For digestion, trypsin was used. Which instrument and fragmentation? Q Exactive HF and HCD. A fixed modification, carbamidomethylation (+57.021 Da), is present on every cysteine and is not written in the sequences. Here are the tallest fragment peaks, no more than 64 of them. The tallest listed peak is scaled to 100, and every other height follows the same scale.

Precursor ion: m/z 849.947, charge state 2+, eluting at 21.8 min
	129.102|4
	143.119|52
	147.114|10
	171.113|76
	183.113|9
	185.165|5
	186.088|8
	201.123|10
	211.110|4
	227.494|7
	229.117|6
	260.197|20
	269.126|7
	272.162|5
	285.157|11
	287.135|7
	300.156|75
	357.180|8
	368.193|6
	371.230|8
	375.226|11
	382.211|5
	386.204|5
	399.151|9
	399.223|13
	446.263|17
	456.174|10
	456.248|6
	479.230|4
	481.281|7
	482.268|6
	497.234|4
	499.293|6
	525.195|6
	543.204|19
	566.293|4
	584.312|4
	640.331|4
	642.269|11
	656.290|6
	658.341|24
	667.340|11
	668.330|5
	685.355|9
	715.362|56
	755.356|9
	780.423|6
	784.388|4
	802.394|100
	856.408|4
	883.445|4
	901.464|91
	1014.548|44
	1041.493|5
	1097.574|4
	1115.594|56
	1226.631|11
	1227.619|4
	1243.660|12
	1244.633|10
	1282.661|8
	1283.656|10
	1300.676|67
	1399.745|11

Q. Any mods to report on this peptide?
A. None to report.

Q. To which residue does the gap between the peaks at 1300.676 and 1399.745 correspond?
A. The match is valine (V): gap 99.069, residue mass 99.068.

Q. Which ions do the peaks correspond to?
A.
147.114	y1 +K
260.197	y2 +I
375.226	y3 +D
446.263	y4 +A
658.341	y6 +PD
715.362	y7 +G
802.394	y8 +S
901.464	y9 +V
1014.548	y10 +I
1115.594	y11 +T
1243.660	y12 +Q
1300.676	y13 +G
1399.745	y14 +V
171.113	b2 +GL
300.156	b3 +E
399.223	b4 +V
456.248	b5 +G
584.312	b6 +Q
685.355	b7 +T
129.102	y1-H2O
640.331	y6-H2O
784.388	y8-H2O
883.445	y9-H2O
1097.574	y11-H2O
1226.631	y12-NH3
1282.661	y13-H2O
1283.656	y13-NH3
566.293	b6-H2O
667.340	b7-H2O
668.330	b7-NH3
780.423	b8-H2O
143.119	a2
272.162	a3
371.230	a4
186.088	int. GQ
201.123	int. EV-CO
211.110	int. EV-H2O
229.117	int. EV
269.126	int. GQT-H2O
285.157	int. VGQ
287.135	int. GQT
386.204	int. VGQT
399.151	int. PDAD

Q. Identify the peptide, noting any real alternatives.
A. GLEVGQTIVSGPDADIK
Certainty: 0.99

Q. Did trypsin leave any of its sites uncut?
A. Zero.

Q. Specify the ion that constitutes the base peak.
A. That's y8 at m/z 802.394, in other words the last 8 residues (SGPDADIK), charge 1+.

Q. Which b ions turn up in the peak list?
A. b2, b3, b4, b5, b6 and b7.

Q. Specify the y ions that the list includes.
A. y1, y2, y3, y4, y6, y7, y8, y9, y10, y11, y12, y13 and y14.